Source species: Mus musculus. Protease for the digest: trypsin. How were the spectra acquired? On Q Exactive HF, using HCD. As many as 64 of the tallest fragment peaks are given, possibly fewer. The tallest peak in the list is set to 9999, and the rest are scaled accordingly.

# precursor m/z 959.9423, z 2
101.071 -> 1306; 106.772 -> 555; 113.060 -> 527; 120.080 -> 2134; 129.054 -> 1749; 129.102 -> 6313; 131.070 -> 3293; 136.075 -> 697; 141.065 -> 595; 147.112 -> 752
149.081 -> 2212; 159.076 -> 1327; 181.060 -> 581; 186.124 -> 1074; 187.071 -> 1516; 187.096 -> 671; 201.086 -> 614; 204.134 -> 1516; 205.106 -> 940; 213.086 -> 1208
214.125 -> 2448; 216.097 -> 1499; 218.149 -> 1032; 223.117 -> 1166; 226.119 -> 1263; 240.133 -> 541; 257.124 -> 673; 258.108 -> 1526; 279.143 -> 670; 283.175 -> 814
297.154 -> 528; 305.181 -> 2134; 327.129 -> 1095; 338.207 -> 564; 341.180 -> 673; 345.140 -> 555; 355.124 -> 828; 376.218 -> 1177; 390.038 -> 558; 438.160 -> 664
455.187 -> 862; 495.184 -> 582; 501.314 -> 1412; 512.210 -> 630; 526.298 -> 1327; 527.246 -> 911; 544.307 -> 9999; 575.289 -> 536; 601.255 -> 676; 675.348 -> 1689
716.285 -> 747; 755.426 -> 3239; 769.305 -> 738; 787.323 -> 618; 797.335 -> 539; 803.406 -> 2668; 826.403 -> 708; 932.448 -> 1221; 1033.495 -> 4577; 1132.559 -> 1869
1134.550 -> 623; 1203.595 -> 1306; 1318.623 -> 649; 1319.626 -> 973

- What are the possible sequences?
  N(deam)AASQQDAVTEGAMPAATGK
Match confidence: near certain, 99%

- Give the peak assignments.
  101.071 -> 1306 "Q immonium"; 106.772 -> 555 "none"; 113.060 -> 527 "none"; 120.080 -> 2134 "none"; 129.054 -> 1749 "none"; 129.102 -> 6313 "y1-H2O"; 131.070 -> 3293 "none"; 136.075 -> 697 "none"; 141.065 -> 595 "none"; 147.112 -> 752 "y1"
149.081 -> 2212 "none"; 159.076 -> 1327 "a2"; 181.060 -> 581 "none"; 186.124 -> 1074 "y2-H2O"; 187.071 -> 1516 "b2"; 187.096 -> 671 "none"; 201.086 -> 614 "none"; 204.134 -> 1516 "y2"; 205.106 -> 940 "none"; 213.086 -> 1208 "none"
214.125 -> 2448 "none"; 216.097 -> 1499 "SQ internal"; 218.149 -> 1032 "none"; 223.117 -> 1166 "none"; 226.119 -> 1263 "none"; 240.133 -> 541 "PAA internal"; 257.124 -> 673 "QQ internal"; 258.108 -> 1526 "b3"; 279.143 -> 670 "none"; 283.175 -> 814 "none"
297.154 -> 528 "none"; 305.181 -> 2134 "y3"; 327.129 -> 1095 "b4-H2O"; 338.207 -> 564 "none"; 341.180 -> 673 "PAAT internal"; 345.140 -> 555 "b4"; 355.124 -> 828 "none"; 376.218 -> 1177 "y4"; 390.038 -> 558 "none"; 438.160 -> 664 "none"
455.187 -> 862 "b5-H2O"; 495.184 -> 582 "none"; 501.314 -> 1412 "none"; 512.210 -> 630 "none"; 526.298 -> 1327 "y6-H2O"; 527.246 -> 911 "none"; 544.307 -> 9999 "y6"; 575.289 -> 536 "none"; 601.255 -> 676 "b6"; 675.348 -> 1689 "y7"
716.285 -> 747 "b7"; 755.426 -> 3239 "none"; 769.305 -> 738 "b8-H2O"; 787.323 -> 618 "b8"; 797.335 -> 539 "none"; 803.406 -> 2668 "y9"; 826.403 -> 708 "none"; 932.448 -> 1221 "y10"; 1033.495 -> 4577 "y11"; 1132.559 -> 1869 "y12"
1134.550 -> 623 "none"; 1203.595 -> 1306 "y13"; 1318.623 -> 649 "y14"; 1319.626 -> 973 "y14 isotope"

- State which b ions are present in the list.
  b2, b3, b4, b6, b7 and b8.

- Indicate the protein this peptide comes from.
  Myb-binding protein 1A (Mybbp1a, Q7TPV4), residues 1195 to 1214.

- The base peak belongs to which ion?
  The signal at m/z 544.307 is annotated y6: the last 6 residues (PAATGK), charge 1+.

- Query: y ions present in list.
  y1, y2, y3, y4, y6, y7, y9, y10, y11, y12, y13 and y14.